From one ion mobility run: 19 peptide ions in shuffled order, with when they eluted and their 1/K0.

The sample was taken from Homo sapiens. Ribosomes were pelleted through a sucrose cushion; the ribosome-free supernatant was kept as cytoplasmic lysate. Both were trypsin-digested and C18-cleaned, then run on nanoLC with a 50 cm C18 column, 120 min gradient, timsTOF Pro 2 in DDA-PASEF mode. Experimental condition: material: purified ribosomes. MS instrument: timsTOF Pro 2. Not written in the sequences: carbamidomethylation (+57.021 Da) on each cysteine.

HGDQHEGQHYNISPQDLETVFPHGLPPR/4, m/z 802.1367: 74.2 min, 1/K0 1.002
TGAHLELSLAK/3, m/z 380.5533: 46.0 min, 1/K0 0.775
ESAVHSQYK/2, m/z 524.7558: 8.9 min, 1/K0 0.856
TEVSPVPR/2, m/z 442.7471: 24.4 min, 1/K0 0.774
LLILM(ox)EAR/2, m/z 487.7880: 61.1 min, 1/K0 0.839
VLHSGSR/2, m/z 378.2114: 3.6 min, 1/K0 0.742
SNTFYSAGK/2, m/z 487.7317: 21.9 min, 1/K0 0.777
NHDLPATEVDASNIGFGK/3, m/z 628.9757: 60.7 min, 1/K0 0.937
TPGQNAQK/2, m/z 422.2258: 5.5 min, 1/K0 0.756
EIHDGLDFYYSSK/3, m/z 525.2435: 58.8 min, 1/K0 0.804
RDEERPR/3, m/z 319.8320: 2.7 min, 1/K0 0.658
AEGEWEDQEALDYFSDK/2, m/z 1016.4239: 79.3 min, 1/K0 1.148
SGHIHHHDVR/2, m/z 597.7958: 1.5 min, 1/K0 0.892
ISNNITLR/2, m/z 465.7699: 35.1 min, 1/K0 0.800
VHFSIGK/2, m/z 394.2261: 29.6 min, 1/K0 0.739
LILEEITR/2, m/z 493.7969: 66.4 min, 1/K0 0.819
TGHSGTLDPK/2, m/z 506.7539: 9.2 min, 1/K0 0.827
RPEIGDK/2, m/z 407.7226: 9.3 min, 1/K0 0.739
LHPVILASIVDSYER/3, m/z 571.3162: 86.0 min, 1/K0 0.829